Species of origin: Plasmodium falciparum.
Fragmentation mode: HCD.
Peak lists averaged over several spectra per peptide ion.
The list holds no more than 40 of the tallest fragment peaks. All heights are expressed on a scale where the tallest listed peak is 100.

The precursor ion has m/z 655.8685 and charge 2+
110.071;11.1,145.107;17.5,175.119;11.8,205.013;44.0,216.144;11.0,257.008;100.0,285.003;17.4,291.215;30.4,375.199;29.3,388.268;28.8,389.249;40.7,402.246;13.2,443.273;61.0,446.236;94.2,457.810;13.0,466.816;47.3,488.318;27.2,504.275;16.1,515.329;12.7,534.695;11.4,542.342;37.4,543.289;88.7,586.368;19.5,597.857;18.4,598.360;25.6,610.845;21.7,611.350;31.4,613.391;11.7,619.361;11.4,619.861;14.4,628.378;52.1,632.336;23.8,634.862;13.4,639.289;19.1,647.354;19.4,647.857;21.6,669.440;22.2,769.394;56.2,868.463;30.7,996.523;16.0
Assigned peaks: 175.119 -> y1 +R | 389.249 -> y3 +TL | 504.275 -> y4 +D | 632.336 -> y5 +Q | 769.394 -> y6 +H | 868.463 -> y7 +V | 996.523 -> y8 +Q | 216.144 -> b1 +[iTRAQ4plex]-A | 443.273 -> b3 +VQ | 542.342 -> b4 +V | 647.354 -> parent-NH3++ | 110.071 -> imm H | 145.107 -> tag ion | 647.857 -> parent-NH3++ M+1
Peptide call: [iTRAQ4plex]-AVQVHQDTLR - high, 99%
Mods: an iTRAQ 4-plex tag on the N-terminus; Chemical formula: C53[13C]3H95N18[15N]O17; Calculated monoisotopic mass: 1309.7224 Da; Intensity explained: 31%; Cleavages seen: 8 of 9; Order not fixed by the main ion series: T8-L9